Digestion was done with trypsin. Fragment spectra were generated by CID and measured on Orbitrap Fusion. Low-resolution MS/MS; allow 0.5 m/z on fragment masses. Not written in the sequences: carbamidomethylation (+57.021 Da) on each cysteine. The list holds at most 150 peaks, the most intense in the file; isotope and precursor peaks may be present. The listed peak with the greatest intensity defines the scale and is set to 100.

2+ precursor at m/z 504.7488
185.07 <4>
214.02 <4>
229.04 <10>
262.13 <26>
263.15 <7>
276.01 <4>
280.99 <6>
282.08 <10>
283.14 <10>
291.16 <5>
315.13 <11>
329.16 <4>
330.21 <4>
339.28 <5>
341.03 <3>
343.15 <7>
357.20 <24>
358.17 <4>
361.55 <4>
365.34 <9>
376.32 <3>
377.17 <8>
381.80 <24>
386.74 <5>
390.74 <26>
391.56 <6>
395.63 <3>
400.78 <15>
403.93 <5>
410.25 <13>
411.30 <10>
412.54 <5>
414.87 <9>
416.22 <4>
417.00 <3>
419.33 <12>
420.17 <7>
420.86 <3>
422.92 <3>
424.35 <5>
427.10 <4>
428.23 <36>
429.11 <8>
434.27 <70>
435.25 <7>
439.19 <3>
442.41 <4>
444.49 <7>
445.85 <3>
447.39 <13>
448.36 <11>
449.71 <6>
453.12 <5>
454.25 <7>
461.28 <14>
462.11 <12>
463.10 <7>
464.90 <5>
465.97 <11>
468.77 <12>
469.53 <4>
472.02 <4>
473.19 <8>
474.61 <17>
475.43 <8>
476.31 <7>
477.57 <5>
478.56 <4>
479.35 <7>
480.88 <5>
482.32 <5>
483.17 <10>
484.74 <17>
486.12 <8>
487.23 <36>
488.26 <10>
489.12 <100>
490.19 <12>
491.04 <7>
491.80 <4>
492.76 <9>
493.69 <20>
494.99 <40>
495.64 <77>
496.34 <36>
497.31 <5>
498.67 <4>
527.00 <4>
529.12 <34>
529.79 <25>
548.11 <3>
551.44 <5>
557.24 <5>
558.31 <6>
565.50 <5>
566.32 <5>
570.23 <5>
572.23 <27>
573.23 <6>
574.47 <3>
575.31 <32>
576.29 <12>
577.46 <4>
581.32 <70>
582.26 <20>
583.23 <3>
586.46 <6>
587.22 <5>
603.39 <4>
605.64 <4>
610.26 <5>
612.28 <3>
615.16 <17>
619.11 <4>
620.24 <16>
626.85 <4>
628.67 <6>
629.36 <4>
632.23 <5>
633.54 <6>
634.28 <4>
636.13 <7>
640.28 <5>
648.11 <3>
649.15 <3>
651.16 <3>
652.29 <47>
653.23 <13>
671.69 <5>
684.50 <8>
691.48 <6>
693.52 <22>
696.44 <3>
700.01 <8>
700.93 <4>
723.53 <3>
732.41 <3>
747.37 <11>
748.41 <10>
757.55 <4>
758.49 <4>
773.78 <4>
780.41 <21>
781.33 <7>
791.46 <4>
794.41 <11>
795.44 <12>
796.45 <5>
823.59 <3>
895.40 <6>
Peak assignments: 262.13 -> y2 +SR; 377.17 -> y3 +D; 434.27 -> y4 +G; 581.32 -> y5 +F; 652.29 -> y6 +A; 780.41 -> y7 +Q; 390.74 -> y7²⁺; 895.40 -> y8 +D; 229.04 -> b2 +LD; 357.20 -> b3 +Q; 428.23 -> b4 +A; 575.31 -> b5 +F; 632.23 -> b6 +G; 747.37 -> b7 +D; 416.22 -> y4-H2O; 634.28 -> y6-H2O; 339.28 -> b3-H2O; 410.25 -> b4-H2O; 558.31 -> b5-NH3; 329.16 -> a3; 495.64 -> parent-H2O²⁺; 358.17 -> b3 M+1; 429.11 -> b4 M+1; 435.25 -> y4 M+1; 576.29 -> b5 M+1; 582.26 -> y5 M+1; 653.23 -> y6 M+1; 781.33 -> y7 M+1
Top candidate: LDQAFGDSR
Estimated confidence: 99%
Calculated mass: 1007.4672 Da
Matched intensity: 35%
Observed mass: 1007.483 Da
Residues the ladder does not order: S8-R9